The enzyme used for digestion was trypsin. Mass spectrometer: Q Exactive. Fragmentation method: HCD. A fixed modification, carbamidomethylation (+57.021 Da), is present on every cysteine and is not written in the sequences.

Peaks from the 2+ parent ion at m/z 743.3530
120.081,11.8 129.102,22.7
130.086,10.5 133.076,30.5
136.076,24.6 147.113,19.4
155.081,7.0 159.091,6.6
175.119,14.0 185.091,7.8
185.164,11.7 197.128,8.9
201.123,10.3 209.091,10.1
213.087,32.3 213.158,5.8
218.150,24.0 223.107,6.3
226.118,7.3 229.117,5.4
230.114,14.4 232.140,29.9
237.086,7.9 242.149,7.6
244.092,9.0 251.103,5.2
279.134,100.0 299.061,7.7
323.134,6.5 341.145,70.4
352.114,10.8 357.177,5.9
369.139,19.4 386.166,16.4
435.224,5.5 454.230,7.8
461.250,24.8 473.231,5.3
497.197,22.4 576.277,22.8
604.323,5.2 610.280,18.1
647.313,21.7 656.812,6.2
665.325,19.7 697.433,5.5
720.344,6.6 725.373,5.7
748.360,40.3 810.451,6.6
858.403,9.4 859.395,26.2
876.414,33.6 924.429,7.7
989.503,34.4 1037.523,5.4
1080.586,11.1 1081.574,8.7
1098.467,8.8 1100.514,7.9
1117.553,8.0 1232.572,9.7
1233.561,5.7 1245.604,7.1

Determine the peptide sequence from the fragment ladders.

The precursor ion (m/z 743.3530, charge 2+) has a neutral mass of 1484.691 Da.

y ladder as read from the C-terminus, with water plus a proton (19.018) as the base:
y1 147.113: +128.095 = K
y2 218.150: +71.037 = A
y4 461.250: +243.100 = possibly D + Q, or E + N, or G + W (order not shown)
y5 576.277: +115.027 = D
y6 647.313: +71.036 = A
y7 748.360: +101.047 = T
y8 876.414: +128.054 = Q
y9 989.503: +113.089 = L/I
y10 1117.553: +128.050 = Q
Whole peptide (MH+) minus the last y ion: 368.15 = a stretch that the mass alone does not identify

b-ion ladder, read starting at the N-terminus, from a single proton (1.007):
b? 369.139: +368.132 = a stretch that the mass alone does not identify
b? 497.197: +128.058 = Q
b? 610.280: +113.083 = L/I

That gives [368.132 Da]QLQTAD[243.100 Da]AK; these steps do not settle the rest. L = Leu or Ile.

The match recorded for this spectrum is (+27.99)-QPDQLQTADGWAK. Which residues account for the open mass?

Gap 368.132 -> (+27.99)-QPD (368.133)
Gap 243.100 -> GW (243.101)
The peptide's calculated mass is 1484.690 Da.

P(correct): 90%
Peak annotations: 147.113 -> y1; 218.150 -> y2; 461.250 -> y4; 576.277 -> y5; 647.313 -> y6; 748.360 -> y7; 876.414 -> y8; 989.503 -> y9; 1117.553 -> y10; 665.325 -> y12++; 369.139 -> b3; 497.197 -> b4; 610.280 -> b5; 129.102 -> y1-H2O; 130.086 -> y1-NH3; 201.123 -> y2-NH3; 858.403 -> y8-H2O; 859.395 -> y8-NH3; 656.812 -> y12-NH3++; 237.086 -> b2-NH3; 352.114 -> b3-NH3; 226.118 -> a2; 341.145 -> a3; 185.091 -> internal-PD-CO; 213.087 -> internal-PD; 230.114 -> internal-QT; 242.149 -> internal-QL; 244.092 -> internal-DQ; 357.177 -> internal-DQL; 454.230 -> internal-PDQL; 159.091 -> imm W